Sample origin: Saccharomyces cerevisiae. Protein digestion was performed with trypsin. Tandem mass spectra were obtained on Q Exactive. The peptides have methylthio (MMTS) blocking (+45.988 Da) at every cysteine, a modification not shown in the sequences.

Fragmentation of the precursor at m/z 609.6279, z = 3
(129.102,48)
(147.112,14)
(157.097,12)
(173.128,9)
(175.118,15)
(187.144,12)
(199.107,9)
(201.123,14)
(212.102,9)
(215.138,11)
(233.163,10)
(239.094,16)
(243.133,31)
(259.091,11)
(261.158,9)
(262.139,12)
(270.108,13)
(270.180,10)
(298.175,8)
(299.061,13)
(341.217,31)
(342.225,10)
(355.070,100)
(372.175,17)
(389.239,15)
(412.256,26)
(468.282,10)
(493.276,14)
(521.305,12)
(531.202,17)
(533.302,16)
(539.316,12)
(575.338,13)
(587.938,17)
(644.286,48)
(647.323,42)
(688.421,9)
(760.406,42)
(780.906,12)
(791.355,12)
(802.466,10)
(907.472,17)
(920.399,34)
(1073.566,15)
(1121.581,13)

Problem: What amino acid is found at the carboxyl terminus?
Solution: K, that is, lysine.

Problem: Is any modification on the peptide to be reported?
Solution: No reportable modification.

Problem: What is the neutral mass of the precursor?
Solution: Applying (m/z − 1.00728) × 3 yields 1825.862 Da.

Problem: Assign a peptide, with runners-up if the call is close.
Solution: KGDDDIFEFLEELEK
Confidence: almost certain

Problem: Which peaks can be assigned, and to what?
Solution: 147.112 (y1) | 389.239 (y3) | 647.323 (y5) | 760.406 (y6) | 907.472 (y7) | 531.202 (b5) | 644.286 (b6) | 791.355 (b7) | 920.399 (b8) | 129.102 (y1-H2O) | 372.175 (LEE internal)

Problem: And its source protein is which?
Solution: Maintenance of telomere capping protein 1 (MTC1, P47018), residues 57 to 71.

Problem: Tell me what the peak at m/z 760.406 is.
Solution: Identity of m/z 760.406: y6 - the last 6 residues (LEELEK), charge 1+.

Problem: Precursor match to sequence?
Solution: -0.2 ppm, based on a calculated m/z of 609.6280.